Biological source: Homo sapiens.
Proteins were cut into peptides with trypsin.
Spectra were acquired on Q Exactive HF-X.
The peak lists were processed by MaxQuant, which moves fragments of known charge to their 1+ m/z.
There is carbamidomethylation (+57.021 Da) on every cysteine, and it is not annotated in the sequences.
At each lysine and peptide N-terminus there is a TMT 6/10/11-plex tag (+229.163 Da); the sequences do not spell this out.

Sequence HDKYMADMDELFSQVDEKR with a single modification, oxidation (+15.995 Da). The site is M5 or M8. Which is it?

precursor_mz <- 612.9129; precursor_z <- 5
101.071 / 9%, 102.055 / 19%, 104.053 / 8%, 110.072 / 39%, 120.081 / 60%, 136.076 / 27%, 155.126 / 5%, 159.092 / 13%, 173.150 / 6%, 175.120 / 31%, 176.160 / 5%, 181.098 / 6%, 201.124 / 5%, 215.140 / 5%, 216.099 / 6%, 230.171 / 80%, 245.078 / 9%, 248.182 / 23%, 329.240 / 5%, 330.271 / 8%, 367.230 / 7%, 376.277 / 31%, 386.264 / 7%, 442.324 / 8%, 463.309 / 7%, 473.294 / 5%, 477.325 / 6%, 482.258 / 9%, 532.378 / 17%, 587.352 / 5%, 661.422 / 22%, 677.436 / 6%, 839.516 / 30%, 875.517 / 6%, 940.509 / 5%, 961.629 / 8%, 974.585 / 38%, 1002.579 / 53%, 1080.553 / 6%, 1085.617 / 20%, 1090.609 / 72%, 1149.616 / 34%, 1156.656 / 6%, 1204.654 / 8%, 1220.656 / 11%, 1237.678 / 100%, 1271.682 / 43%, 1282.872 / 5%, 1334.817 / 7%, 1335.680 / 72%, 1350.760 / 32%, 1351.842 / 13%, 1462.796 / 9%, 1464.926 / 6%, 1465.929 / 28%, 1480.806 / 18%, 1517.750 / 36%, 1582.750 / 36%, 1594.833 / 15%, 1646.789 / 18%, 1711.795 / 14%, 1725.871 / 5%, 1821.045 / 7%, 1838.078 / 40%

With the modification at M5, the peptide reads HDKYM(ox)ADMDELFSQVDEKR. M5, not M8, is consistent with b5 at 1149.616, b7 at 1335.680 and y12 at 1725.871.

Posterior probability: 98%
What each peak is:
101.071  imm Q
102.055  imm E
104.053  imm M
110.072  imm H
120.081  imm F
136.076  imm Y
175.120  y1
216.099  internal SQ
230.171  tag ion
245.078  internal DE
367.230  b1
473.294  internal DK
482.258  b2
532.378  y2
661.422  y3
839.516  b3
875.517  y5
974.585  a4
1002.579  b4
1085.617  b5-CH4SO
1090.609  y7
1149.616  b5
1156.656  b6-CH4SO
1220.656  b6
1237.678  y8
1271.682  b7-CH4SO
1335.680  b7
1350.760  y9
1517.750  b9-CH4SO
1594.833  y11
1646.789  b10-CH4SO
1725.871  y12